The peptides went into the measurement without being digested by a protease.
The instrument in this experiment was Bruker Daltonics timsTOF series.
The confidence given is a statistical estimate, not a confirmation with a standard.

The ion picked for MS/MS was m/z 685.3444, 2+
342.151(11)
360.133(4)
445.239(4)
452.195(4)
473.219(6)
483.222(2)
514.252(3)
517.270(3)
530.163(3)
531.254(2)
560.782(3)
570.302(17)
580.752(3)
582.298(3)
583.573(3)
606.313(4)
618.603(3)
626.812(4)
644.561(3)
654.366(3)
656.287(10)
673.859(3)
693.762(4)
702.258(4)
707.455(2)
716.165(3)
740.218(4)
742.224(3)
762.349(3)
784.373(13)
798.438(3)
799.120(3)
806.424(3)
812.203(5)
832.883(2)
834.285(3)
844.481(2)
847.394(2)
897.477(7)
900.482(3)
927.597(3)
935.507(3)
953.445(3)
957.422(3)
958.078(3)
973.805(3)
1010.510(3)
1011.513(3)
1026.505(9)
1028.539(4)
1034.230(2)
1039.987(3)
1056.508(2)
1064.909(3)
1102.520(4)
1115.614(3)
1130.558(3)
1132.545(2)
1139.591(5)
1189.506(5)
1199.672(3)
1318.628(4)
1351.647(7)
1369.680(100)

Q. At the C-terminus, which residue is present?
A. Tryptophan, W.

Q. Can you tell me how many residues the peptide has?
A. 10 residues in total.

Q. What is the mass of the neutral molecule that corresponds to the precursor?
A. The neutral mass is 1368.674 Da, from (m/z − 1.00728) × 2.

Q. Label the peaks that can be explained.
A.
ion	m/z
y(2) +HW	342.151
y(4) +WQ	656.287
y(5) +K	784.373
y(6) +L	897.477
y(7) +E	1026.505
y(8) +L	1139.591
y(8)^2	570.302
b(4)	473.219
b(7) +LKW	900.482
b(8) +Q	1028.539
y(3)-18	452.195
b(8)-18	1010.510
b(8)-17	1011.513
precursor	1369.680

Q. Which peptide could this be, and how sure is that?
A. TELELKWQHW
Match probability: 0.99
Competing matches: none close

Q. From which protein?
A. Nuclear pore complex protein Nup85 (NUP85, Q9BW27), residues 252 to 261.

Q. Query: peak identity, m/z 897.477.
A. The annotation at m/z 897.477 is y(6), which stands for the last 6 residues (LKWQHW), charge 1+.